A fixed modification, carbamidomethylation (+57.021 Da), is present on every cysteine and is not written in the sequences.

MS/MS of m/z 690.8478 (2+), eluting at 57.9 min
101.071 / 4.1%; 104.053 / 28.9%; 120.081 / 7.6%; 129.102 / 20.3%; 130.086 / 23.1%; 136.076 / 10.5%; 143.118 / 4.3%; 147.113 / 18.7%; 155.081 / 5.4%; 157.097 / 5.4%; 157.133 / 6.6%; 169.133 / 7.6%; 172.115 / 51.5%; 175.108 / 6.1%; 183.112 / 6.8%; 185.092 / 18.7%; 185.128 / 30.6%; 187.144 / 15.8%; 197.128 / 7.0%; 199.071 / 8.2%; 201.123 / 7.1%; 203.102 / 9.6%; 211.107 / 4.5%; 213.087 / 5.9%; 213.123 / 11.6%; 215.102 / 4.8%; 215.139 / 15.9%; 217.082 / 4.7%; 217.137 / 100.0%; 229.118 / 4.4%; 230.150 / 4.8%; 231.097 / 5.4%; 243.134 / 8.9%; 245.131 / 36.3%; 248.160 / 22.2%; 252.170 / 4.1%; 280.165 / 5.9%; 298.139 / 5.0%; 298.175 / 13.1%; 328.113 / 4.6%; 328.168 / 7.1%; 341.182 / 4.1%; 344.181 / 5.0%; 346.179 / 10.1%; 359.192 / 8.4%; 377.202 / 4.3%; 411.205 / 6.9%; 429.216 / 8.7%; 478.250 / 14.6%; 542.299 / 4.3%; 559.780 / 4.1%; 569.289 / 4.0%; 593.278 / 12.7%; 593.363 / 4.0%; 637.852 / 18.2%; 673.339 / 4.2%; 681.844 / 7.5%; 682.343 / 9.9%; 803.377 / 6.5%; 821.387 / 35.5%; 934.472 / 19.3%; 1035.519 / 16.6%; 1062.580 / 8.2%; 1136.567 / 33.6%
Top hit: MLTTIEVDTETK
Probability correct: 0.99
Mods: none
Formula: C58H101N13O23S
Error: -3.1 ppm
Backbone bonds with an ion: 9 of 11
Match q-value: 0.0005
Measured neutral mass: 1379.681 Da
Peak annotations: M immonium = 104.05; y1-H2O = 129.10; y1-NH3 = 130.09; y1 = 147.11; internal TT-CO = 175.11; internal TT-H2O = 185.09; internal LT-CO = 187.14; internal LT-H2O = 197.13; internal DT-H2O = 199.07; internal EV-CO = 201.12; internal TT = 203.10; internal EV-H2O = 211.11; internal TE-H2O = 213.09; internal VD = 215.10; internal LT = 215.14; internal DT = 217.08; a2 = 217.14; internal EV = 229.12; y2-H2O = 230.15; internal TE = 231.10; internal IE = 243.13; b2 = 245.13; y2 = 248.16; b3-H2O = 328.17; internal TIE = 344.18; b3 = 346.18; y3-H2O = 359.19; y3 = 377.20; b4-H2O = 429.22; y4 = 478.25; b5-H2O = 542.30; y10-H2O++ = 559.78; y5 = 593.28; parent-H2O++ = 681.84; parent-H2O++ iso1 = 682.34; y7-H2O = 803.38; y7 = 821.39; y8 = 934.47; y9 = 1035.52; y10 = 1136.57

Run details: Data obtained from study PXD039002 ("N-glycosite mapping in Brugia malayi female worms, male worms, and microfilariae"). In terms of species, the sample is from Brugia malayi. Sample details: material: microfilariae; time: microfilariae; treatment: PNGase F deglycosylation in 18O water; extract: total tryptic peptides (no enrichment). Digestion: trypsin. MS/MS on Q Exactive, fragmentation by HCD.